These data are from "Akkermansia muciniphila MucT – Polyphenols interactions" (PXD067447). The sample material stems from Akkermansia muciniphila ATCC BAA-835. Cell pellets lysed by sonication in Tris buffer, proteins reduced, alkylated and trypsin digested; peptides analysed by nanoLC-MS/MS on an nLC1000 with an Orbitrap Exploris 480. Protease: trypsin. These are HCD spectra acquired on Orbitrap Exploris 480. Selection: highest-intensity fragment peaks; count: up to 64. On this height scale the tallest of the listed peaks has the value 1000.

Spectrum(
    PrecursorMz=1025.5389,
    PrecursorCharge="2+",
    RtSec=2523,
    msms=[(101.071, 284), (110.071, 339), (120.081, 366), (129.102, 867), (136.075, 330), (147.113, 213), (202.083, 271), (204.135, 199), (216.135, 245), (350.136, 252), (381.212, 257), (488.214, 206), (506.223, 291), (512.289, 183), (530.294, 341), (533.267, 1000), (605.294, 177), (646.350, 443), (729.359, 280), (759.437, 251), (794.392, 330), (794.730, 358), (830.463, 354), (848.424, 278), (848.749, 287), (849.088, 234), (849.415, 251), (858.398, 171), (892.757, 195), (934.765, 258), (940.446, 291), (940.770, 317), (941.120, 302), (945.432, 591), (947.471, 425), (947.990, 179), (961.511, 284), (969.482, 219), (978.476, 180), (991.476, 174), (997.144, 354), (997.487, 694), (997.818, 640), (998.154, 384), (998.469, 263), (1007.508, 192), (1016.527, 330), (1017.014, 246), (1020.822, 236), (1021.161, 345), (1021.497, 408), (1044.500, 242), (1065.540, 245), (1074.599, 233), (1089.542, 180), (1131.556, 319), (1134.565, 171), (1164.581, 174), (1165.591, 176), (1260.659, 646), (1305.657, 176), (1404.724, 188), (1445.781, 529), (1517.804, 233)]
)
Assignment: GVSFDVGKGELMALIGGSGAGK
Est. probability: 0.99
Monoisotopic mass: 2049.0565 Da
Precursor error: +3.3 ppm
Bond coverage: 11 of 21
Protein's organism: Akkermansia muciniphila
Annotated peaks: y1 at 147.113, y2 at 204.135, y7 at 533.267, y8 at 646.350, y9 at 759.437, y10 at 830.463, y11 at 961.511, y12 at 1074.599, y14 at 1260.659, y16 at 1445.781, b5 at 506.223, b6 at 605.294, b14 at 1404.724, b15 at 1517.804, b5-H2O at 488.214, a2 at 129.102, a3 at 216.135, precursor-H2O++ at 1016.527, precursor-NH3++ at 1017.014, int(GGS) at 202.083, int(SFD) at 350.136, F immonium at 120.081